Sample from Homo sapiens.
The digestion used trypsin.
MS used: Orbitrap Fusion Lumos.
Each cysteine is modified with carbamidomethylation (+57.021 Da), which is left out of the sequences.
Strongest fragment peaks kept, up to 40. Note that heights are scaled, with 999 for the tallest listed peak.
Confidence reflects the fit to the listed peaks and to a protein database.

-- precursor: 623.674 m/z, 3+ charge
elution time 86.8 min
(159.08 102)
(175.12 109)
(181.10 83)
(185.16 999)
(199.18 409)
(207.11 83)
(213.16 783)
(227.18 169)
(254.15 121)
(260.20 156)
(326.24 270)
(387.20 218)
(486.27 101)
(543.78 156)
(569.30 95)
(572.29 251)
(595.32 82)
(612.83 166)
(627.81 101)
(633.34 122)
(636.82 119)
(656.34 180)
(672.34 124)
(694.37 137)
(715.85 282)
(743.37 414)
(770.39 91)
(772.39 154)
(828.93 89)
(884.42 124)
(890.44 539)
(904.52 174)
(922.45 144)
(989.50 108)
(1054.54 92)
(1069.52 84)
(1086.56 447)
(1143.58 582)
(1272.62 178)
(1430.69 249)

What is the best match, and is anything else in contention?
VIIISAEGPVFSSGHDLK (confidence 0.99)

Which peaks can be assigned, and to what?
y2	260.20
y5	569.30
y6	656.34
y7	743.37
y8	890.44
y9	989.50
y10	1086.56
y10++	543.78
y11	1143.58
y11++	572.29
y12	1272.62
y12++	636.82
y13++	672.34
y14	1430.69
y14++	715.85
y15++	772.39
y16++	828.93
b2	213.16
b3	326.24
y12-H2O++	627.81
a2	185.16
int(SA)	159.08
int(II-CO)	199.18
int(II)	227.18
int(GPV)	254.15

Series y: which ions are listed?
y2, y5, y6, y7, y8, y9, y10, y11, y12, y13, y14, y15 and y16.

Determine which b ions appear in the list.
b2 and b3.

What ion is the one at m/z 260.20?
The ion y2 gives the peak at m/z 260.20; it corresponds to the last 2 residues (LK), charge 1+.